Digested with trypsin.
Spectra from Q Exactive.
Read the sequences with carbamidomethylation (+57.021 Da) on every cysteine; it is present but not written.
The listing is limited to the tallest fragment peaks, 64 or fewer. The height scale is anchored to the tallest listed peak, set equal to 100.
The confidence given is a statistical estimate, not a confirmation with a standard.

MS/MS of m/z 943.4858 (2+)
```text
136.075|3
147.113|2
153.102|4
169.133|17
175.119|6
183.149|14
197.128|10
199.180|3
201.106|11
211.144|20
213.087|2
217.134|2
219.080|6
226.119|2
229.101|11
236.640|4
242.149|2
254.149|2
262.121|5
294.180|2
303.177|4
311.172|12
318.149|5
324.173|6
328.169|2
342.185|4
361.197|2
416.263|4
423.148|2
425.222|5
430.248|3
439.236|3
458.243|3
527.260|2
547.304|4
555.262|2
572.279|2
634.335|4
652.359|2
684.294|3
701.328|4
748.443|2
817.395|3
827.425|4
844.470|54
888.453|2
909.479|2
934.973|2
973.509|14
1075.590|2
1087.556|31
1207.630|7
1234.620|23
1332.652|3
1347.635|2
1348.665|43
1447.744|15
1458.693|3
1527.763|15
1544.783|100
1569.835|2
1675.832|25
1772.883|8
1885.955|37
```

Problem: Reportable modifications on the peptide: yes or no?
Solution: None.

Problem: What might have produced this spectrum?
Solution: IPMPVNFNEPLSMLQR (99%)

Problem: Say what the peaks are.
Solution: {"169.13": "internal PV-CO", "175.12": "y_1", "183.15": "a_2", "197.13": "internal PV", "201.11": "internal PM-CO", "211.14": "b_2", "219.08": "internal SM", "229.10": "internal PM", "242.15": "internal LQ", "262.12": "internal NF", "303.18": "y_2", "311.17": "internal PVN", "324.17": "b_3-H2O", "328.17": "internal MPV", "342.19": "b_3", "416.26": "y_3", "425.22": "internal PMPV", "439.24": "b_4", "458.24": "internal PVNF", "547.30": "y_4", "572.28": "internal PVNFN", "634.34": "y_5", "701.33": "internal PVNFNE", "844.47": "y_7", "934.97": "parent-NH3 2+", "973.51": "y_8", "1087.56": "y_9", "1234.62": "y_10", "1348.67": "y_11", "1447.74": "y_12", "1527.76": "y_13-NH3", "1544.78": "y_13", "1675.83": "y_14", "1772.88": "y_15", "1885.96": "parent"}

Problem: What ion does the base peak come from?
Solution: That peak, m/z 1544.783, is y_13: the last 13 residues (PVNFNEPLSMLQR), charge 1+.

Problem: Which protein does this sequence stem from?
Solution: Oxysterol-binding protein (Osbp2, D3ZHG4), residues 574 to 589 (shared; other genes: 1).

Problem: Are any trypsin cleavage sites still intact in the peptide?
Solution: Missed cleavages: none.

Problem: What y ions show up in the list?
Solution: y1, y2, y3, y4, y5, y7, y8, y9, y10, y11, y12, y13, y14 and y15.